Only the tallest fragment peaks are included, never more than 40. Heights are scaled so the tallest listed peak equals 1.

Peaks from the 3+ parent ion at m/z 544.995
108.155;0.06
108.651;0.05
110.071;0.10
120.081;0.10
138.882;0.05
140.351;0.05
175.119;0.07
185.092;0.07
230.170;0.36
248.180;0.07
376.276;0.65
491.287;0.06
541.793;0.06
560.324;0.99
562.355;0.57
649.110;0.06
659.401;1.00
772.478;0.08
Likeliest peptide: K[TMT6plex]SDVLTTPWK[TMT6plex]
Assignment confidence: 45%
Could also be: [TMT6plex]-KSDVLTTPWK[TMT6plex], probability 40%
Too few site-determining ions to place the modification firmly.
Source protein: Tyrosine-protein kinase JAK1 (JAK1, P23458)
Position in protein: 682-691
Taxon: Homo sapiens
Peak assignments for the leading candidate: {"230.170": "cleaved tag", "376.276": "y1", "560.324": "b3", "562.355": "y2", "772.478": "b5"}

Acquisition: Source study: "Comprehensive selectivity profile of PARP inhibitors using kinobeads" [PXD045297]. Species sampled: Homo sapiens. Sample conditions: material: lysate mix of HEK293, K-562, HepG2 cells and placenta; method: kinobeads pull-down, TMT labelled. The sample was digested using trypsin.